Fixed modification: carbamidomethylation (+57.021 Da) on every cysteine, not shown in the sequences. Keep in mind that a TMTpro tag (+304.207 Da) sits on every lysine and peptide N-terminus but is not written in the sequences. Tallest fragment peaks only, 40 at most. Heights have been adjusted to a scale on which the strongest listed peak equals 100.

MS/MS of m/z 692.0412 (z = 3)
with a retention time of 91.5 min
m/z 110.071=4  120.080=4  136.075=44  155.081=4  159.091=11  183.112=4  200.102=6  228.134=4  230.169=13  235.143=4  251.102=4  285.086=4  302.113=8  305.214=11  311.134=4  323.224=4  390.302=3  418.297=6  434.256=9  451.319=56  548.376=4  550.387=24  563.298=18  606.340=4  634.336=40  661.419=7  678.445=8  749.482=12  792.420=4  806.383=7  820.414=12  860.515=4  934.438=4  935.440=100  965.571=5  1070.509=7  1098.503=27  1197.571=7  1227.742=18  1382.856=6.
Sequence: EEAWDYVQAQVK
Est. probability: 0.99
Mods: only the fixed ones; Calculated monoisotopic mass: 2073.1028 Da; Precursor mass error: -0.5 ppm; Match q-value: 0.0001; Species: Mus musculus; Observed mass: 2073.102 Da; Residues whose order the peaks leave open: none
Explained peaks: 451.32 [y1]; 550.39 [y2]; 678.45 [y3]; 749.48 [y4]; 434.26 [b1]; 563.30 [b2]; 634.34 [b3]; 820.41 [b4]; 935.44 [b5]; 1098.50 [b6]; 1197.57 [b7]; 661.42 [y3-NH3]; 860.52 [y5-NH3]; 606.34 [a3]; 792.42 [a4]; 1070.51 [a6]; 200.10 [internal QA]; 228.13 [internal VQ]; 302.11 [internal WD]; 136.08 [imm(Y)]; 159.09 [imm(W)]; 305.21 [whole tag]

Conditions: The origin of the sample is Mus musculus. Recorded for this sample: material: chondrocytes; extract: total protein (unenriched); fraction: 12. Proteolysis was carried out with trypsin. Acquired on Orbitrap Fusion Lumos.